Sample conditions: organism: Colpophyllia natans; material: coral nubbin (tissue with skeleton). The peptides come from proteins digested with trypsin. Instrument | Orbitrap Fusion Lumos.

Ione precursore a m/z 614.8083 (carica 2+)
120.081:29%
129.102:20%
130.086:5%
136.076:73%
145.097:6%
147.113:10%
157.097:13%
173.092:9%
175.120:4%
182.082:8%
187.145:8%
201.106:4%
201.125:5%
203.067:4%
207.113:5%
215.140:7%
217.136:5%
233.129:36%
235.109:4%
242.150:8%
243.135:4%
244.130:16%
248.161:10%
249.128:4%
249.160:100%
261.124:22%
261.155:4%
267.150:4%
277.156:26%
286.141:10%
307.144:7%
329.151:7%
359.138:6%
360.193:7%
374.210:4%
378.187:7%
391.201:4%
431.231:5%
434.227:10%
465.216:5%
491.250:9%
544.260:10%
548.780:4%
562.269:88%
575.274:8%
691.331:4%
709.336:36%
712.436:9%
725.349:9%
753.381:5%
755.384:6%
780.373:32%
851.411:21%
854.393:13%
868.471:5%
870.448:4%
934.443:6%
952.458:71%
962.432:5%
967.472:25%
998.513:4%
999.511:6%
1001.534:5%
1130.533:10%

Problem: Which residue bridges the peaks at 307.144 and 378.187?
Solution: The gap equals 71.043 and corresponds to alanine (A), which has a residue mass of 71.037.

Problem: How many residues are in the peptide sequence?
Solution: 12 residues.

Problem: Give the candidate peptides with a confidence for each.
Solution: YITAAFPSACGK (0.99)

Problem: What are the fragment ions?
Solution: {"y1 +K": 147.113, "y3 +CG": 307.144, "y4 +A": 378.187, "y5 +S": 465.216, "y6 +P": 562.269, "y7 +F": 709.336, "y8 +A": 780.373, "y9 +A": 851.411, "y10 +T": 952.458, "b2 +YI": 277.156, "y1-H2O": 129.102, "y1-NH3": 130.086, "y6-H2O": 544.260, "y7-H2O": 691.331, "y10-H2O": 934.443, "b3-H2O": 360.193, "b4-H2O": 431.231, "a2": 249.160, "int TA-CO": 145.097, "int TA": 173.092, "int IT-CO": 187.145, "int IT": 215.140, "int TAA": 244.130, "int PSAC": 359.138, "int TAAF": 391.201, "F immonium": 120.081, "Y immonium": 136.076}

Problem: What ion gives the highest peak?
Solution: The ion a2 accounts for m/z 249.160: the first 2 residues (YI), charge 1+, minus CO.